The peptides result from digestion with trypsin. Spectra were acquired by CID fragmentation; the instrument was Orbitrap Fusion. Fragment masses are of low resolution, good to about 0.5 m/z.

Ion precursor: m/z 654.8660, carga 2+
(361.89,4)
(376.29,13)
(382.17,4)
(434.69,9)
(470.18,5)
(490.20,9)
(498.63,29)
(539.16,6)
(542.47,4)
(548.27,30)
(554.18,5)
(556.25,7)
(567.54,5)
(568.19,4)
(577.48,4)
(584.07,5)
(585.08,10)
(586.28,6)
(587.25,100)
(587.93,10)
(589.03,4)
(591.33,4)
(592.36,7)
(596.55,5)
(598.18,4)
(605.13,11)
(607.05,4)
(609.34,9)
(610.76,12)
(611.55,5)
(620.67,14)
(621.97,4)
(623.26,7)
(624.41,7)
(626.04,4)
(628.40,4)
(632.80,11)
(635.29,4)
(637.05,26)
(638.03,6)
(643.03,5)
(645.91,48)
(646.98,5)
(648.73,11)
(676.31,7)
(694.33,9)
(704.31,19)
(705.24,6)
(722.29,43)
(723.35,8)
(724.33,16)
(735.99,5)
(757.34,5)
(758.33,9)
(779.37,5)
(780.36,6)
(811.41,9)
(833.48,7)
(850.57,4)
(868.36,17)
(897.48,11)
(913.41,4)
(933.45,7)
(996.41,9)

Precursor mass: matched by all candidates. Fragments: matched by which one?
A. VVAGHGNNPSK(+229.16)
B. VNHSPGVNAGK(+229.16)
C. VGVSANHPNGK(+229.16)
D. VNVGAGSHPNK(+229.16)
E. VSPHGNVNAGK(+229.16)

Choice D, VNVGAGSHPNK(+229.16).

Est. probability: 0.99
Annotation: y1 at 376.29; y2 at 490.20; y3 at 587.25; y4 at 724.33; y5 at 811.41; y6 at 868.36; y6^2 at 434.69; y8 at 996.41; y8^2 at 498.63; y9^2 at 548.27; y10^2 at 605.13; b7 at 585.08; b8 at 722.29; b10 at 933.45; b7-NH3 at 568.19; b8-H2O at 704.31; prec-H2O^2 at 645.91; b8 M+1 at 723.35